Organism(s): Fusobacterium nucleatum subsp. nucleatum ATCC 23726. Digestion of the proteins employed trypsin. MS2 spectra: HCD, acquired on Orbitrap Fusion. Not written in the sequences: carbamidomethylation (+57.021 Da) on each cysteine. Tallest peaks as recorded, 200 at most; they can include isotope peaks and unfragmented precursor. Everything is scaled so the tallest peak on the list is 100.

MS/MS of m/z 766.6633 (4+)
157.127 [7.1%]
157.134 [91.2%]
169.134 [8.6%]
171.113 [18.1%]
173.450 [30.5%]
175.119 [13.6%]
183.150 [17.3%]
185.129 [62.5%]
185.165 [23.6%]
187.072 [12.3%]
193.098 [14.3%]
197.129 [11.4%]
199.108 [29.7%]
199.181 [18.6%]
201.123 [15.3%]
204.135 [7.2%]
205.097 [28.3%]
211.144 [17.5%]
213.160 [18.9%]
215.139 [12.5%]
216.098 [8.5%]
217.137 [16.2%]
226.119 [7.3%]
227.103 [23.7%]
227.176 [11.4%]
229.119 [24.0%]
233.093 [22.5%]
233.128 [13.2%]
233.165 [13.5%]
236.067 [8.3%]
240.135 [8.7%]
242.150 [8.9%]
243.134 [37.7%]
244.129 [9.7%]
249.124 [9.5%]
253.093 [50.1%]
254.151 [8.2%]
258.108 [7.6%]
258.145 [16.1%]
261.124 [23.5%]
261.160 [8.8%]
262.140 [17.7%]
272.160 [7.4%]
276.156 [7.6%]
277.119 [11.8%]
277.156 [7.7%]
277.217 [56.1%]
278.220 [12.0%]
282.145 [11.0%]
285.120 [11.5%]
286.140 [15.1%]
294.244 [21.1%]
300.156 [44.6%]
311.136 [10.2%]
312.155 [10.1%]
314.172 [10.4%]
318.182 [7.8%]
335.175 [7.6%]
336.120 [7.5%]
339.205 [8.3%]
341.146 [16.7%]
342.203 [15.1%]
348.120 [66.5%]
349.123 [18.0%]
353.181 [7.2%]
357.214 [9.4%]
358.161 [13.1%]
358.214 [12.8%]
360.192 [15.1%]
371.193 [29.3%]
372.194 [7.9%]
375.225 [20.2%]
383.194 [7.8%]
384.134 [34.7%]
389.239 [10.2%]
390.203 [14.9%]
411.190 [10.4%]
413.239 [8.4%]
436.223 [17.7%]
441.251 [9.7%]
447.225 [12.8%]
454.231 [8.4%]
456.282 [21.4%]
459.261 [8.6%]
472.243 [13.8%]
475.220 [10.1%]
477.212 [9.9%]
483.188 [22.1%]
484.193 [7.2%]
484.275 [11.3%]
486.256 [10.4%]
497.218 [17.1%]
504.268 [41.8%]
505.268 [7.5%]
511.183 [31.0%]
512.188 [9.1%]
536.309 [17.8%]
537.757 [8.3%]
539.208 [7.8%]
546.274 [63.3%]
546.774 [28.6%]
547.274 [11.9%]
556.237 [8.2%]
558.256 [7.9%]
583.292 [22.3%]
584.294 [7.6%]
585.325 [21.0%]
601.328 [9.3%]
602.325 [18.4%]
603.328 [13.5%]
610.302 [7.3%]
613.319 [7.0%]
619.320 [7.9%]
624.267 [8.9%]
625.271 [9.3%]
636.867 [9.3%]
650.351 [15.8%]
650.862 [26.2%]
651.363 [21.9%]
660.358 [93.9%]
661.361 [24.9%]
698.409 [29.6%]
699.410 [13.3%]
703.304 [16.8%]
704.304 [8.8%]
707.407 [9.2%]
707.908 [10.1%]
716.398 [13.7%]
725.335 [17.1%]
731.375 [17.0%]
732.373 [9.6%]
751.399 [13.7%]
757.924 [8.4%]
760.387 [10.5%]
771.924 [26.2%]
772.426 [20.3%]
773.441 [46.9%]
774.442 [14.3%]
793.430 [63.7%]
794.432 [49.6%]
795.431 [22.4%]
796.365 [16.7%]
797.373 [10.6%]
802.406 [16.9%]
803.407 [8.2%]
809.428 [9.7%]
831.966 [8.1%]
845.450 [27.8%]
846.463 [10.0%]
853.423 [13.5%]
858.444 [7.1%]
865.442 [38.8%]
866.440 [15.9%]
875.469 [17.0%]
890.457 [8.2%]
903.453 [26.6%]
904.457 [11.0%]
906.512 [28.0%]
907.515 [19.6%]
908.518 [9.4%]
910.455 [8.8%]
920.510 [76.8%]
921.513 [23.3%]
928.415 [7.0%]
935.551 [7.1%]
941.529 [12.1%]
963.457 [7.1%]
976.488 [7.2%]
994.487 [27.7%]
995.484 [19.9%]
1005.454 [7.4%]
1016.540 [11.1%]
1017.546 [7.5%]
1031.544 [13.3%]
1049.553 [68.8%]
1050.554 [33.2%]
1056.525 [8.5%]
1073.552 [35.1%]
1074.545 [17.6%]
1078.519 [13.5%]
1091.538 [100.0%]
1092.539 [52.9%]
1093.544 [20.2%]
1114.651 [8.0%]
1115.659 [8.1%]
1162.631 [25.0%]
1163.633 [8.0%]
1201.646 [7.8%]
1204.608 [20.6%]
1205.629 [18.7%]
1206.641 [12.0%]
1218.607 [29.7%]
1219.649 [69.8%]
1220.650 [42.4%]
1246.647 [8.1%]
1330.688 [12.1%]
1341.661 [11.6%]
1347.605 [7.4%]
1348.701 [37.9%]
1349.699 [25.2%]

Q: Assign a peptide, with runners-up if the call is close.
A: KVEDIIKDPYVLEFLGLPENTNFLEK (near certain)

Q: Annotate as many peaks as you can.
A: [(276.156, "y2+"), (389.239, "y3+"), (536.309, "y4+"), (650.351, "y5+"), (751.399, "y6+"), (865.442, "y7+"), (994.487, "y8+"), (1091.538, "y9+"), (546.274, "y9++"), (357.214, "b3+"), (472.243, "b4+"), (585.325, "b5+"), (698.409, "b6+"), (941.529, "b8+"), (1201.646, "b10+"), (601.328, "b10++"), (650.862, "b11++"), (707.407, "b12++"), (771.924, "b13++"), (258.145, "y2-H2O+"), (537.757, "y9-NH3++"), (211.144, "b2-NH3+"), (339.205, "b3-H2O+"), (454.231, "b4-H2O+"), (546.774, "y9++ M+1"), (547.274, "y9++ M+2"), (651.363, "b11++ M+1"), (699.410, "b6+ M+1"), (707.908, "b12++ M+1"), (772.426, "b13++ M+1"), (866.440, "y7+ M+1"), (995.484, "y8+ M+1"), (1092.539, "y9+ M+1"), (1093.544, "y9+ M+2")]

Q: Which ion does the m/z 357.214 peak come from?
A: The peak at m/z 357.214 comes from b3+, that is, the first 3 residues (KVE), charge 1+.

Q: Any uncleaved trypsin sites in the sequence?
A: Total missed: 2 (after K1 and K7).

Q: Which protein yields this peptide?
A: DUF1016 domain-containing protein (HMPREF0397_0487, D5RBA2), residues 167 to 192.

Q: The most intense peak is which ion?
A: The m/z 1091.538 peak is y9+, meaning the last 9 residues (PENTNFLEK), charge 1+.